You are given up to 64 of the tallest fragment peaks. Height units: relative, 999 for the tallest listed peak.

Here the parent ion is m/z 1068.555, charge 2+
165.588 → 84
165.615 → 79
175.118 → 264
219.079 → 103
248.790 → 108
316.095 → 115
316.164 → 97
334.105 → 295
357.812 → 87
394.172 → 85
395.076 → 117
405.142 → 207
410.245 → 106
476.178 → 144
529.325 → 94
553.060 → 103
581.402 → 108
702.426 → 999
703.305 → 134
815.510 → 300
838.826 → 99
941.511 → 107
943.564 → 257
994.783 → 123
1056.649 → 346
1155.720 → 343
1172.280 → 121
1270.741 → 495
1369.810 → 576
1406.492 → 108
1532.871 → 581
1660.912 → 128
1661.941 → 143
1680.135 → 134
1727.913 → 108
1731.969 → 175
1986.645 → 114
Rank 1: ADM[Oxidation]AAQYVDVLQIPAFLVR, probability 0.99
Mods: oxidation on M3
Calculated monoisotopic mass: 2135.1085 Da
Share of listed intensity explained: 72%
Backbone bonds with an ion: 12 of 18
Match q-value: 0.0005
Protein match: 3-deoxy-8-phosphooctulonate synthase (Fjoh_3513, A5FE37)
Neutral mass: 2135.095 Da
Order not fixed by the main ion series: A1-M3, P14-V18
What each peak is: {"y1": 175.118, "M[Oxidation]A internal": 219.079, "b3-18": 316.095, "PAF internal": 316.164, "b3": 334.105, "b4": 405.142, "b5": 476.178, "y6": 702.426, "b7-64": 703.305, "y7": 815.510, "y8": 943.564, "y9": 1056.649, "y10": 1155.720, "y11": 1270.741, "y12": 1369.810, "y13": 1532.871, "y15": 1731.969}

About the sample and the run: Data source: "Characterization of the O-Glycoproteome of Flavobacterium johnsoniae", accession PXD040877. The sample was obtained from Flavobacterium johnsoniae UW101. Proteins were proteolysed with trypsin. Analysis was carried out on Orbitrap Fusion Lumos.